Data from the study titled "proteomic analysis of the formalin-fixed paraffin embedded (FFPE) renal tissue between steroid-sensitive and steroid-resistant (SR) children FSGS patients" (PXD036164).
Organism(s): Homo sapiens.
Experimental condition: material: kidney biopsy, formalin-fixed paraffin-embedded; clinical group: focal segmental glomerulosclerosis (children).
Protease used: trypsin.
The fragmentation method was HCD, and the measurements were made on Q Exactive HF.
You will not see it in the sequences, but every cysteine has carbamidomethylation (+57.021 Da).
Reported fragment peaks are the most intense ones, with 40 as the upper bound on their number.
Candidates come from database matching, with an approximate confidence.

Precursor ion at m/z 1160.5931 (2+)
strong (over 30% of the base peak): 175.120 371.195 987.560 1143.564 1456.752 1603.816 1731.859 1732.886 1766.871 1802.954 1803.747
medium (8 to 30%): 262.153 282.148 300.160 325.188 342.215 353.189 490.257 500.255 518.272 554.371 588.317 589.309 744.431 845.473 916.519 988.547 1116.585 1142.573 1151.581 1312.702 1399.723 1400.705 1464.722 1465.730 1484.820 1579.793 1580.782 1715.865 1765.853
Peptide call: EVAAFAQFGSD[Dehydrated]LDAATQQLLSR - uncertain; alternatively EVAAFAQFGSDLD[Dehydrated]AATQQLLSR - uncertain
Source protein: ATP synthase F(1) complex subunit alpha, mitochondrial (ATP5F1A, P25705)
Organism: Homo sapiens
Neutral mass: 2319.172 Da
Fragment assignments under the best match:
y1+	175.12
y2+	262.15
y6+	744.43
y7+	845.47
y8+	916.52
y9+	987.56
y12+	1312.70
y13+	1399.72
y14+	1456.75
y15+	1603.82
y16+	1731.86
b3+	300.16
b4+	371.20
b5+	518.27
b6+	589.31
b3-H2O+	282.15
b4-H2O+	353.19
b5-H2O+	500.26
parent-H2O++	1151.58